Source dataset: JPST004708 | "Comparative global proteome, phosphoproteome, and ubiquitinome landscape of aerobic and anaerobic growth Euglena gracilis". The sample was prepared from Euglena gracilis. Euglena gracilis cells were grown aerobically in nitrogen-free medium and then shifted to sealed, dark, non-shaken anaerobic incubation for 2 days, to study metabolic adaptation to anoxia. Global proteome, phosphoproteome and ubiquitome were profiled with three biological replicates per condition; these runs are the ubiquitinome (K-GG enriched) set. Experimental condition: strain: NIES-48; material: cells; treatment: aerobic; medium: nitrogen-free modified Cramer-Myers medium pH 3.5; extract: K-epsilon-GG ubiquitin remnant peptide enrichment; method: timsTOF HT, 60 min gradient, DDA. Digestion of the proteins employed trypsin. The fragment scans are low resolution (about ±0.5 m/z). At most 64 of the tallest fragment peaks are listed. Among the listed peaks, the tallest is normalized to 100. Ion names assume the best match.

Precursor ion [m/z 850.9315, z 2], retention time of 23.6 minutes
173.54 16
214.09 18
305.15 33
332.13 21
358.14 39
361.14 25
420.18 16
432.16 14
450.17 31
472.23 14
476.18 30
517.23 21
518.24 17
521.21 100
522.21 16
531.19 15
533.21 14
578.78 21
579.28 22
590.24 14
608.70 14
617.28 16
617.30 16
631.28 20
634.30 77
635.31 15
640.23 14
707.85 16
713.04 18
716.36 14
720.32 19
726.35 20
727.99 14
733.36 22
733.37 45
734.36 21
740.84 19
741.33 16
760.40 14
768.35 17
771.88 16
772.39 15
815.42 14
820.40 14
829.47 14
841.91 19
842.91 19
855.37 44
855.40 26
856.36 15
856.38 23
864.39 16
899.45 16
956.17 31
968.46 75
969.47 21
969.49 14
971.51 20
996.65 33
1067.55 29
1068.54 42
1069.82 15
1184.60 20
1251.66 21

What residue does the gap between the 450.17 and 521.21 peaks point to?
Measured gap 71.04 versus residue mass 71.04: a match to alanine (A).

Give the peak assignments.
305.15	y3 +TGK
420.18	y4 +D
517.23	y5 +P
631.28	y6 +N
768.35	y7 +H
855.37	y8 +S
968.46	y9 +I
1067.55	y10 +V
1251.66	y12 +AI
707.85	y13^2 +Y
771.88	y15^2 +GA
815.42	y16^2 +S
450.17	b5
521.21	b6 +A
634.30	b7 +I
733.37	b8 +V
1184.60	b12
432.16	b5-H2O
617.28	b7-NH3 or y12-H2O^2
841.91	precursor-H2O^2
522.21	b6 M+1
635.31	b7 M+1
734.36	b8 M+1
969.47	y9 M+1

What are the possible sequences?
ASGAYAIVISHNPDTGK [0.99]